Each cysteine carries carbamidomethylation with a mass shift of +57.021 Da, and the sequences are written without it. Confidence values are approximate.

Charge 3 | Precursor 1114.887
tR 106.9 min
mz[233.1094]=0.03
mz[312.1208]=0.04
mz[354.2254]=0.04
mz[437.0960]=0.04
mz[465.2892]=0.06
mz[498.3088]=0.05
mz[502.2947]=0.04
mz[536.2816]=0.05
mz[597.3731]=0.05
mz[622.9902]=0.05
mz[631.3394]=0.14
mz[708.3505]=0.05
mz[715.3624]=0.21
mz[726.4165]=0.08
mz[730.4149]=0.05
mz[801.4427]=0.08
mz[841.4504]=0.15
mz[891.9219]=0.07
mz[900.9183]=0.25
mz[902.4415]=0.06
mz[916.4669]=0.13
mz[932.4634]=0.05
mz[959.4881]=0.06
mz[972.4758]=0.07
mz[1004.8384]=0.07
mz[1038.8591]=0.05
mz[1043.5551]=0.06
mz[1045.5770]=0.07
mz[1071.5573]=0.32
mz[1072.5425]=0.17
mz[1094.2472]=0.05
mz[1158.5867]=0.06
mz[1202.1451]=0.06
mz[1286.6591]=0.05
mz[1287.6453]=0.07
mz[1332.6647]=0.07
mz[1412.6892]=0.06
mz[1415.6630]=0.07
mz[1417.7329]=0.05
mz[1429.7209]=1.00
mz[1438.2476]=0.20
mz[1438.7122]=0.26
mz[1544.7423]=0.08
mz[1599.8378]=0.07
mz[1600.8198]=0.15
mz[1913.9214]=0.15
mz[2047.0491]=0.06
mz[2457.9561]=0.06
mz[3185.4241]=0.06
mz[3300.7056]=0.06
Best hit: REVLVEDMVSQEEAQGLPSSELDAVENQLK
Match probability: 99%
Elemental formula: C140H232N38O54S | Theoretical neutral mass: 3341.6297 Da | Protein match: Zinc finger protein 24 (ZNF24, P17028) | Location: 148-177
Fragment matches: {"b4": 498.3088, "y4": 502.2947, "b9^2+": 536.2816, "b5": 597.3731, "y5": 631.3394, "b12^2+": 708.3505, "y13^2+": 715.3624, "b6": 726.4165, "y6": 730.4149, "y7": 801.4427, "b7": 841.4504, "b16-H2O^2+": 891.9219, "b16^2+": 900.9183, "y8": 916.4669, "b8": 972.4758, "a9": 1043.5551, "b9": 1071.5573, "b10": 1158.5867, "b11": 1286.6591, "y12": 1332.6647, "y13-NH3": 1412.6892, "b12": 1415.6630, "y13": 1429.7209, "b13": 1544.7423, "y15": 1599.8378, "b17": 1913.9214}

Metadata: The sample analysed here came from Homo sapiens. The digest was prepared with trypsin. Acquired with HCD fragmentation.